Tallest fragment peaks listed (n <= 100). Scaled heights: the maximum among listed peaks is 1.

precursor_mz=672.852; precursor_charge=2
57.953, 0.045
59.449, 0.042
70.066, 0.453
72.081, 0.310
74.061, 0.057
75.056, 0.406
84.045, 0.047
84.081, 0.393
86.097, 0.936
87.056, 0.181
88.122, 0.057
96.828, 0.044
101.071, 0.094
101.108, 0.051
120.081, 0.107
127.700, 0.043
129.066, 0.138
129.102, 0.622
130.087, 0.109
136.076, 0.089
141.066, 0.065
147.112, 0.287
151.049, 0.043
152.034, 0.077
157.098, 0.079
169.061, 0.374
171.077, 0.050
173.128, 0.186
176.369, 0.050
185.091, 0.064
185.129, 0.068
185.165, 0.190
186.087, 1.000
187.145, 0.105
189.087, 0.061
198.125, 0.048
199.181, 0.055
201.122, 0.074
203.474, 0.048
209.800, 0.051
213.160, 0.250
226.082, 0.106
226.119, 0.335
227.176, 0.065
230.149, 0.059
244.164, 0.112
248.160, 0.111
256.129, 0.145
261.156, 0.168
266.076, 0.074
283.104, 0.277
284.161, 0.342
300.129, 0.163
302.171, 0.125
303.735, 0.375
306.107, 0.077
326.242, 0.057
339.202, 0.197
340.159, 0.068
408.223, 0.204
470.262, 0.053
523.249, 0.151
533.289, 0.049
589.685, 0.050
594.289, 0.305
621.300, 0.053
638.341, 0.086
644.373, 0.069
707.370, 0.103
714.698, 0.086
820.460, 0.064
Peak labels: b2 (186.087); L/I immonium (86.097); y1-H2O (129.102); P immonium (70.066); K-NH3 immonium (84.081); b2-NH3 (169.061); internal PQ (226.119); y5 (594.289); y1 (147.112); b3-NH3 (283.104); y3 (408.223); internal PQL (339.202); N immonium (87.056); y2 (261.156); b3 (300.129); y4 (523.249); y1-NH3 (130.087); F immonium (120.081); y6 (707.370); Q immonium (101.071); internal QNP (340.159); internal IA (185.129); internal LI (227.176); y7 (820.460); internal LI-CO (199.181); b6-NH3 (621.300); K immonium (101.108); internal PQ-CO (198.125); Q-NH3 immonium (84.045)
Candidates:
- GQNPQLIADFNK, 99%
Protein match: Glutamine-binding protein/glutamine transport system permease (glnPH2, A0A3F3H406)
Position in protein: 222-233

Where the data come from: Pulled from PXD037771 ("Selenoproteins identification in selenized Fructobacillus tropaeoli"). Sample from Fructobacillus tropaeoli. Recorded for this sample: strain: CRL 2034; material: cell-free extract; medium: MRSf; time: 24 h growth; extract: size-exclusion chromatography selenium peak fraction, trypsin digest. Cleaved with trypsin. The fragmentation method was HCD, and the measurements were made on Q Exactive HF.